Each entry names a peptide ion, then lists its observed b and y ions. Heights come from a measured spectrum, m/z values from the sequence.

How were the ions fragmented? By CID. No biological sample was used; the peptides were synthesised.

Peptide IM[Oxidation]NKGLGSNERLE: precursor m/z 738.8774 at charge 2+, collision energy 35
974.490	10000 [y9]
608.809	7500 [b11²⁺]
804.385	5415 [y7]
665.351	4583 [b12²⁺]
730.392	4167 [b7]
682.335	2084 [y12²⁺]
1216.610	2084 [b11]
673.370	1666 [b6]
917.469	1666 [y8]
417.246	1250 [y3]
1102.585	1250 [y10]
546.288	833 [y4]
551.796	833 [y10²⁺]
660.331	833 [y5]
747.363	833 [y6]
261.127	417 [b2]
503.265	417 [b4]
560.286	417 [b5]
1060.509	417 [b10]

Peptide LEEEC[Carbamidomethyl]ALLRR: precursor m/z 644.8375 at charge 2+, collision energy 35
523.774	10000 [y8²⁺]
459.253	3899 [y7²⁺]
394.732	3799 [y6²⁺]
1114.556	2800 [b9]
628.425	1600 [y5]
243.134	800 [b2]
588.296	800 [y9²⁺]
314.716	700 [y5²⁺]
372.177	500 [b3]
557.388	400 [y4]
788.456	400 [y6]
444.304	300 [y3]
501.219	300 [b4]
845.371	300 [b7]
331.220	200 [y2]
732.287	200 [b6]
917.499	200 [y7]
958.455	200 [b8]
1046.541	200 [y8]

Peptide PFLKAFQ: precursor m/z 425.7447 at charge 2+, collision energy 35
606.361	10000 [y5]
245.128	3601 [b2]
753.429	2900 [y6]
704.413	2800 [b6]
493.277	1801 [y4]
147.076	1600 [y1]
352.710	1200 [b6²⁺]
358.213	1100 [b3]
294.145	600 [y2]
486.307	600 [b4]
365.182	500 [y3]
247.142	200 [y4²⁺]
557.345	200 [b5]
279.176	100 [b5²⁺]

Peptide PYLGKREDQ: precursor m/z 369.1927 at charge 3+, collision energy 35
480.251	10000 [b8²⁺]
504.759	8398 [y8²⁺]
423.227	7300 [y7²⁺]
358.216	2800 [b6²⁺]
261.123	1500 [b2]
147.076	1200 [y1]
431.229	1200 [b4]
374.207	400 [b3]
262.103	300 [y2]
715.425	200 [b6]
732.363	200 [y6]
338.175	100 [y5²⁺]
391.146	100 [y3]
547.247	100 [y4]

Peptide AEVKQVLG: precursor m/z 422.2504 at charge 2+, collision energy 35
384.734	10000 [b7²⁺]
655.377	4600 [b6]
643.414	2800 [y6]
201.087	1500 [b2]
189.123	1000 [y2]
544.345	1000 [y5]
328.192	800 [b6²⁺]
416.250	700 [y4]
300.155	600 [b3]
556.309	100 [b5]
768.461	100 [b7]

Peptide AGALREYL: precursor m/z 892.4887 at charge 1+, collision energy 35
761.394	10000 [b7]
469.288	9668 [b5]
598.331	7002 [b6]
764.430	2666 [y6]
821.452	2000 [y7]
580.309	1666 [y4]
693.393	1666 [y5]
424.208	1000 [y3]
313.187	667 [b4]
295.165	333 [y2]

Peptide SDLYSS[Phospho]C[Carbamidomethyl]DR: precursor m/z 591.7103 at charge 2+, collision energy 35
704.207	10000 [y5]
867.270	7402 [y6]
490.681	7100 [y7²⁺]
316.150	6499 [b3]
479.214	5000 [b4]
617.175	3101 [y4]
548.194	2700 [y8²⁺]
434.139	2400 [y6²⁺]
980.354	1500 [y7]
566.246	1300 [b5]
450.177	1200 [y3]
290.146	1000 [y2]
175.119	700 [y1]
203.066	500 [b2]
1008.302	500 [b8]
733.244	200 [b6]
893.275	200 [b7]
309.091	100 [y4²⁺]

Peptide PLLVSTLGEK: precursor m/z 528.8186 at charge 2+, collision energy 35
846.493	10000 [y8]
733.409	5298 [y7]
634.341	4299 [y6]
211.144	2900 [b2]
324.228	2300 [b3]
423.297	1200 [b4]
959.577	1200 [y9]
510.329	1000 [b5]
547.309	600 [y5]
333.177	400 [y3]
446.261	200 [y4]
910.524	200 [b9]
480.292	100 [y9²⁺]
724.460	100 [b7]

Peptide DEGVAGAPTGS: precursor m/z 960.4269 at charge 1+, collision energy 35
600.262	10000 [b7]
361.172	4099 [y4]
560.267	2200 [y7]
855.384	2200 [b10]
798.363	1500 [b9]
489.230	1100 [y6]
716.357	900 [y9]
432.209	700 [y5]
697.315	300 [b8]
529.225	200 [b6]
659.336	200 [y8]
845.400	200 [y10]

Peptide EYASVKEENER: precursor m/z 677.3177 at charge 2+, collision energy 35
804.385	10000 [y6]
531.265	4800 [y9²⁺]
612.796	4399 [y10²⁺]
547.247	3201 [y4]
990.485	3000 [y8]
903.453	2800 [y7]
495.746	2100 [y8²⁺]
1061.522	2000 [y9]
418.204	1899 [y3]
402.696	900 [y6²⁺]
807.388	800 [b7]
293.113	700 [b2]
936.431	700 [b8]
452.230	600 [y7²⁺]
1179.516	600 [b10]
304.162	400 [y2]
550.251	400 [b5]
364.150	300 [b3]
451.182	300 [b4]

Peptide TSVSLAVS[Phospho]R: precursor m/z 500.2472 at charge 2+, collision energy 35
288.155	10000 [b3]
712.339	6099 [y6]
512.223	4099 [y4]
811.407	2900 [y7]
406.207	2800 [y7²⁺]
625.307	2500 [y5]
441.186	2200 [y3]
342.117	1899 [y2]
189.087	1400 [b2]
488.271	1400 [b5]
356.673	1300 [y6²⁺]
559.309	1000 [b6]
175.119	900 [y1]
375.187	800 [b4]
449.723	600 [y8²⁺]
658.377	500 [b7]
825.375	300 [b8]

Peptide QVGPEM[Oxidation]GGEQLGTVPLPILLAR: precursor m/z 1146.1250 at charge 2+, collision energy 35
892.598	10000 [y8]
1032.562	3000 [y20²⁺]
682.461	2400 [y6]
991.666	1899 [y9]
1262.819	1100 [y12]
1399.652	1000 [b14]
1004.051	900 [y19²⁺]
1092.714	800 [y10]
1390.878	800 [y13]
472.324	500 [y4]
1633.964	500 [y16]
1149.735	300 [y11]
1300.584	300 [b13]
1576.942	300 [y15]
1609.789	300 [b16]
511.251	200 [b5]
795.545	200 [y7]
901.372	200 [b9]
1029.431	200 [b10]
1082.096	200 [y21²⁺]
1519.921	200 [y14]
1780.999	200 [y17]
891.003	100 [y17²⁺]

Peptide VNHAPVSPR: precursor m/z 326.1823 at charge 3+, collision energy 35
359.204	10000 [y3]
309.672	4099 [b6²⁺]
439.236	3601 [y8²⁺]
260.137	2900 [b5²⁺]
272.172	2600 [y2]
519.267	2100 [b5]
278.166	2000 [y5²⁺]
422.215	1300 [b4]
458.272	1200 [y4]
353.188	900 [b7²⁺]
180.106	800 [y3²⁺]
382.214	800 [y7²⁺]
351.178	700 [b3]
401.714	600 [b8²⁺]
555.325	600 [y5]
175.119	400 [y1]
211.611	400 [b4²⁺]
136.589	300 [y2²⁺]
313.685	300 [y6²⁺]
618.336	300 [b6]
214.119	100 [b2]